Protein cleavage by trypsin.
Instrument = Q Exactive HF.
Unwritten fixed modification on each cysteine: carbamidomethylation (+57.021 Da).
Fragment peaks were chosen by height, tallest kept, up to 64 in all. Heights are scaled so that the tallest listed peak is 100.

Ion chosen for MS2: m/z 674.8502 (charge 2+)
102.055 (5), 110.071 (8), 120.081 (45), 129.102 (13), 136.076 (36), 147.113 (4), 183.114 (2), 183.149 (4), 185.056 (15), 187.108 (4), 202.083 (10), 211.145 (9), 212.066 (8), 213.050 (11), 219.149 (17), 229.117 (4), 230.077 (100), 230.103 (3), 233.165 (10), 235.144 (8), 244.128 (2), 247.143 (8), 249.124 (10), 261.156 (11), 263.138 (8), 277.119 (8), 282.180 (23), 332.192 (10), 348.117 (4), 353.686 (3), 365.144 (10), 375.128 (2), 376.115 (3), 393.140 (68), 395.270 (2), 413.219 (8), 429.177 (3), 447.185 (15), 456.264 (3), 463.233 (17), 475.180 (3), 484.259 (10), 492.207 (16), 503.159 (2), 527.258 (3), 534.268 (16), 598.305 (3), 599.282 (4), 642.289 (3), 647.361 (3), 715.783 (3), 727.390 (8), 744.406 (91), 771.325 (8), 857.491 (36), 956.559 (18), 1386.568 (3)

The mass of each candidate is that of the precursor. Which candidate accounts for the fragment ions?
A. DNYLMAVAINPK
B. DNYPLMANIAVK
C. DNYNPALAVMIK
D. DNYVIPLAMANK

D, which is DNYVIPLAMANK.

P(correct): 0.99
What each peak is: 129.102 y1-H2O, 136.076 imm Y, 147.113 y1, 183.149 internal IP-CO, 202.083 a2, 211.145 internal IP, 212.066 b2-H2O, 213.050 b2-NH3, 230.077 b2, 235.144 internal YV-CO, 244.128 y2-NH3, 261.156 y2, 263.138 internal YV, 282.180 internal PLA, 332.192 y3, 365.144 a3, 375.128 b3-H2O, 376.115 b3-NH3, 393.140 b3, 413.219 internal PLAM, 463.233 y4, 475.180 b4-NH3, 484.259 internal PLAMA, 492.207 b4, 534.268 y5, 598.305 internal PLAMAN, 647.361 y6, 727.390 y7-NH3, 744.406 y7, 857.491 y8, 956.559 y9